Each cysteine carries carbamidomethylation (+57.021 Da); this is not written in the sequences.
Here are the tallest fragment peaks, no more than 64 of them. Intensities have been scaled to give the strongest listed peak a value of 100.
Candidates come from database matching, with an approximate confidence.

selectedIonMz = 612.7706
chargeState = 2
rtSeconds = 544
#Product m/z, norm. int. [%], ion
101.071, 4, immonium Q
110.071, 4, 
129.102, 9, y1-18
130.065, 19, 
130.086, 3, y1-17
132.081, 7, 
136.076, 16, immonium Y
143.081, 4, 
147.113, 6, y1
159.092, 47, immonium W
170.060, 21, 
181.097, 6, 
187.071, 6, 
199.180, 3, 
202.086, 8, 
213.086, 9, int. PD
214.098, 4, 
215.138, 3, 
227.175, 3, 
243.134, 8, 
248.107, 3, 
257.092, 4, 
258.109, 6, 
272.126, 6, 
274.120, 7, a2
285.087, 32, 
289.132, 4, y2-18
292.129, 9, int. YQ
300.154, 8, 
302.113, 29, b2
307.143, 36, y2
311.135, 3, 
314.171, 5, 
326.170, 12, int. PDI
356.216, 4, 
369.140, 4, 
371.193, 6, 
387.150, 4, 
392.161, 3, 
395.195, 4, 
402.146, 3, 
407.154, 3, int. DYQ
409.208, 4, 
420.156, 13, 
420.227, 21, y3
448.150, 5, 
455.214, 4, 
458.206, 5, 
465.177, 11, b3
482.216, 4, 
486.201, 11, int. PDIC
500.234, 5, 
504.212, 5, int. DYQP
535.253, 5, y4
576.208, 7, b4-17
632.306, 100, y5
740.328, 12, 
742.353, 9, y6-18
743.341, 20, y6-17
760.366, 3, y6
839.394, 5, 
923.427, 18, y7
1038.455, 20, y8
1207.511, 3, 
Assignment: WDYQPDICK
Est. probability: 99%
Competing matches: none in contention
Theoretical neutral mass: 1223.5281 Da
Explained intensity: 63%
Bond coverage: 8 of 8
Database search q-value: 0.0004
Neutral mass: 1223.527 Da

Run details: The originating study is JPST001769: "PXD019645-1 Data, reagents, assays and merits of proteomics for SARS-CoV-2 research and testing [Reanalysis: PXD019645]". Digestion: trypsin. Acquisition instrument: Orbitrap Fusion Lumos.